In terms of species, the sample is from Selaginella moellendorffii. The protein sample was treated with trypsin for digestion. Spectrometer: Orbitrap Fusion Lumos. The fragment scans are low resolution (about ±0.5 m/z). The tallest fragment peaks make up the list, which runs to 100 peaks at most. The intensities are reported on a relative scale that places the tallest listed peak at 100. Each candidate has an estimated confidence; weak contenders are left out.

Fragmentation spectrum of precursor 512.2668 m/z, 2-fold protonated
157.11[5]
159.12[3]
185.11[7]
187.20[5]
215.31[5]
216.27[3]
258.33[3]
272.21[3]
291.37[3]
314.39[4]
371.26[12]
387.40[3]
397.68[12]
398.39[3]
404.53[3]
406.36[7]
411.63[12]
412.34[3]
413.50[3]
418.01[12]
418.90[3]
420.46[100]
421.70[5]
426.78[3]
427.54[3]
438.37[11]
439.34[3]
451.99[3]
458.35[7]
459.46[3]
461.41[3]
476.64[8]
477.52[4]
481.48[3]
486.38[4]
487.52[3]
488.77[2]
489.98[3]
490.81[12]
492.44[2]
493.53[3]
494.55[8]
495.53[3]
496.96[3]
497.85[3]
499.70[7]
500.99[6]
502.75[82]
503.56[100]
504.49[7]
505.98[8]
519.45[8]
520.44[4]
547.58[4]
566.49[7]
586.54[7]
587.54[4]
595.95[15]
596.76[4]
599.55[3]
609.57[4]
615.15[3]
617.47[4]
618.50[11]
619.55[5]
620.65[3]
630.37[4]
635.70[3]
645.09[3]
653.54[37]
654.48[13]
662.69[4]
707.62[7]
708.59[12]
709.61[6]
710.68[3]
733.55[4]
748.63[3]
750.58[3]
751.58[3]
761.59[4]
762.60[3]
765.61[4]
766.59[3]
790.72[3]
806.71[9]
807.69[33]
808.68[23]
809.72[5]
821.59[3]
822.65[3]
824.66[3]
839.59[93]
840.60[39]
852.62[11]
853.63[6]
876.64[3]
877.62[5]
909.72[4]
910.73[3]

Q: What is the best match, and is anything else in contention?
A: {"ALWSQFGSK": "99%"}

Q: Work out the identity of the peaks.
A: 291.37 y3+, 371.26 b3+, 420.46 y7++, 438.37 y4+, 439.34 y4+ isotope, 458.35 b4+, 503.56 parent-H2O++, 566.49 y5+, 586.54 b5+, 653.54 y6+, 654.48 y6+ isotope, 733.55 b6+, 839.59 y7+, 840.60 y7+ isotope, 877.62 b8+

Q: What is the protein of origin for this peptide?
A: S1 motif domain-containing protein (SELMODRAFT_96268, D8RLV4), residues 89 to 97.

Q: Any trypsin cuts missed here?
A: There are none.

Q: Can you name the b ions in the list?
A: b3, b4, b5, b6 and b8.

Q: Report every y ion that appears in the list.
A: y3, y4, y5, y6 and y7.